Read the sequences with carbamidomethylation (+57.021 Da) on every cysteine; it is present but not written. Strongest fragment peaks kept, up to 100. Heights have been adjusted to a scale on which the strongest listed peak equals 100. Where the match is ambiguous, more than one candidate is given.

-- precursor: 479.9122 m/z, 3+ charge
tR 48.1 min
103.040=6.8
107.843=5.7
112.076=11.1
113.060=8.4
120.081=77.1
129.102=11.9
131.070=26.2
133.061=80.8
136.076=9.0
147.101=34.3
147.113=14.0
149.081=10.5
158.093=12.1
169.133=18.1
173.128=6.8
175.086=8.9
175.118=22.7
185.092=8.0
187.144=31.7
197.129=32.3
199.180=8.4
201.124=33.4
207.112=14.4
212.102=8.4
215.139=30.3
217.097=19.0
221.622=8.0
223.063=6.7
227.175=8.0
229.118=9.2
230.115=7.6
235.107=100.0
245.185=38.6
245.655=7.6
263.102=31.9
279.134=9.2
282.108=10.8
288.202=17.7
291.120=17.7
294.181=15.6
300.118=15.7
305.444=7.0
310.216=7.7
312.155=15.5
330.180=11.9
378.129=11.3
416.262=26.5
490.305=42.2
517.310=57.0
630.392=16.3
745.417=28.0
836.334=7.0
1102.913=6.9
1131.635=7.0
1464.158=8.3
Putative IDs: {"DFDTTLDLTQIR": 0.99}
Chemical formula: C62H100N16O23
Theoretical neutral mass: 1436.7147 Da
Matched intensity: 36%
Bond coverage: 8 of 11
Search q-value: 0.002
Measured neutral mass: 1436.715 Da
Order taken from the database: D1-F2, T4-L6
Identified fragments:
y1 175.118
y2 288.202
y3 416.262
y4 517.310
y5 630.392
y6 745.417
b2 263.102
b3 378.129
y1-NH3 158.093
a2 235.107
imm(F) 120.081

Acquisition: The peptides come from proteins digested with trypsin. Acquisition details: instrument Q Exactive HF, fragmentation HCD.